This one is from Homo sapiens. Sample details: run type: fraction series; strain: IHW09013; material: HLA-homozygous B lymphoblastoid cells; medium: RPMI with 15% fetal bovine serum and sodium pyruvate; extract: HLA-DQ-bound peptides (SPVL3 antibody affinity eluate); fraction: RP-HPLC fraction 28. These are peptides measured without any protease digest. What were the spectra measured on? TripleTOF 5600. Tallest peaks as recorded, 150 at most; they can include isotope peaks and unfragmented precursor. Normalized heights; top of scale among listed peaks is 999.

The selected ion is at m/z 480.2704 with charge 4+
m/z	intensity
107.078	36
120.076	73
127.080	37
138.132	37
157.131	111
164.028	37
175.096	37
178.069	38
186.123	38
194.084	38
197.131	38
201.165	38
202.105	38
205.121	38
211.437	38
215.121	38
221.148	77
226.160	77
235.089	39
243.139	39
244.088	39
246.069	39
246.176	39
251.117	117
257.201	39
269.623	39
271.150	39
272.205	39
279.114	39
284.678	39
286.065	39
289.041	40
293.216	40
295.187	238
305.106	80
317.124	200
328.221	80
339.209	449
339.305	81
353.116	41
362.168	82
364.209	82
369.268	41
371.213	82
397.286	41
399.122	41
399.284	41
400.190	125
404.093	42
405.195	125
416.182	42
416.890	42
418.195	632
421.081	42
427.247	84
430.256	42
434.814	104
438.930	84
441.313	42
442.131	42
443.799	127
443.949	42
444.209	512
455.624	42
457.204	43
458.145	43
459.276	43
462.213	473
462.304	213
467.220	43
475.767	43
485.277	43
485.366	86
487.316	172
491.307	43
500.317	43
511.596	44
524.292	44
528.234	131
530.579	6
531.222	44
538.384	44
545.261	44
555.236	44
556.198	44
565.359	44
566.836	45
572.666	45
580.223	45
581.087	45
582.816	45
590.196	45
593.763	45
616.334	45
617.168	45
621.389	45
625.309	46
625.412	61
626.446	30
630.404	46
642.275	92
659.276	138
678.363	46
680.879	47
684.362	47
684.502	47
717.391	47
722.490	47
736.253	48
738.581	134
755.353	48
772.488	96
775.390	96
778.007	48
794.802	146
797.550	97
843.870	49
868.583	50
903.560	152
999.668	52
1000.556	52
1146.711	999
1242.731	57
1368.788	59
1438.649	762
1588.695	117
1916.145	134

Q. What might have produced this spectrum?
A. AMNVNEIFMAIAKKLPK 0.99

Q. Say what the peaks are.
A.
a2: 175.096
b3: 317.124
y7++: 399.284
b4: 416.182
y8++: 434.814
internal IAKK: 441.313
internal NVNE: 457.204
precursor-H2O++++: 475.767
y9++: 500.317
y10-NH3++: 565.359
y15+++: 572.666
y16+++: 616.334
y11++: 630.404
b6-NH3: 642.275
b6: 659.276
y6: 684.502
b13++: 717.391
b7-NH3: 755.353
y7: 797.550
y8: 868.583
y9: 999.668
y10: 1146.711
y11-NH3: 1242.731

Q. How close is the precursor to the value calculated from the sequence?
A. m/z calculated: 480.2718. Resulting error: -2.9 ppm.